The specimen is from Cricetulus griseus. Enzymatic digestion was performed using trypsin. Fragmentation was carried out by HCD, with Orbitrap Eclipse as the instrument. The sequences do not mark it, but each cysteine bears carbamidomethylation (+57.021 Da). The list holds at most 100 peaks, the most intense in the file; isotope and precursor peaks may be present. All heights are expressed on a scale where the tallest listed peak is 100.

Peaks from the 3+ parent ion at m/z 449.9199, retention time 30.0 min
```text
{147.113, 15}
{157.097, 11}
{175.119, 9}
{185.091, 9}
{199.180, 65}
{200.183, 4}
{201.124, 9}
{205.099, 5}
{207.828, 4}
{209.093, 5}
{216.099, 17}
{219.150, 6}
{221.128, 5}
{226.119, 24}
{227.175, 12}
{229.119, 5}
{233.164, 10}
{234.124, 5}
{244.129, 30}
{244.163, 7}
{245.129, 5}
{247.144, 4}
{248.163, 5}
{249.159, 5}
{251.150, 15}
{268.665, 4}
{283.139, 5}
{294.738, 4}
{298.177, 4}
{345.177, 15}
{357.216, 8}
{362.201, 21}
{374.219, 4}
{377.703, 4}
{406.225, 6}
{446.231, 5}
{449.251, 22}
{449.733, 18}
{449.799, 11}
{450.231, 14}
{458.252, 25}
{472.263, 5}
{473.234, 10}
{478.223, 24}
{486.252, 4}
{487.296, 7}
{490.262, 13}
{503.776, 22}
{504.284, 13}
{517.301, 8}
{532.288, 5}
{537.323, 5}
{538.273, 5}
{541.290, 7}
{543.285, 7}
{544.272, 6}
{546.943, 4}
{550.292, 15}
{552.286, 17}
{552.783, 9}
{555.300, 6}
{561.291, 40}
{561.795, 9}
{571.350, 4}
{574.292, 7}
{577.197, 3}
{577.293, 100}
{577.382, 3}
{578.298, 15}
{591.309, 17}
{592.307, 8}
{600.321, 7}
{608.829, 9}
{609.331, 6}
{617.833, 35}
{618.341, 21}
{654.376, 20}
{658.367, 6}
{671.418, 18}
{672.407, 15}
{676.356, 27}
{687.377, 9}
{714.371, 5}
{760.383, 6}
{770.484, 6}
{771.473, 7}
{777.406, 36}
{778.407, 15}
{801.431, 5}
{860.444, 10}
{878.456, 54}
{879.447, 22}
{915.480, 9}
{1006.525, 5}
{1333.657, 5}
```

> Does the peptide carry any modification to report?
Nope.

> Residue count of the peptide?
The peptide has 12 residues.

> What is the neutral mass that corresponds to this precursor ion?
1346.738 Da. Working: subtract the proton mass 1.00728 from the m/z, then multiply by 3.

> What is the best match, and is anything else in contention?
LLDKTTVSQNTK
Posterior probability: 99%
Next best: none

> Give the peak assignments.
147.113: y_1
199.180: a_2
200.183: a_2 M+1
201.124: int. TV
216.099: int. SQ
227.175: b_2
229.119: int. LD
244.129: int. DK
248.163: y_2
345.177: y_3-NH3
362.201: y_3
473.234: y_4-NH3
490.262: y_4
503.776: y_9^2
552.286: y_10-H2O^2
552.783: y_10-H2O^2 M+1
561.291: y_10^2
561.795: y_10^2 M+1
571.350: b_5
577.293: y_5
578.298: y_5 M+1
608.829: y_11-H2O^2
609.331: y_11-H2O^2 M+1
617.833: y_11^2
654.376: b_6-H2O
676.356: y_6
760.383: y_7-NH3
771.473: b_7
777.406: y_7
778.407: y_7 M+1
860.444: y_8-H2O
878.456: y_8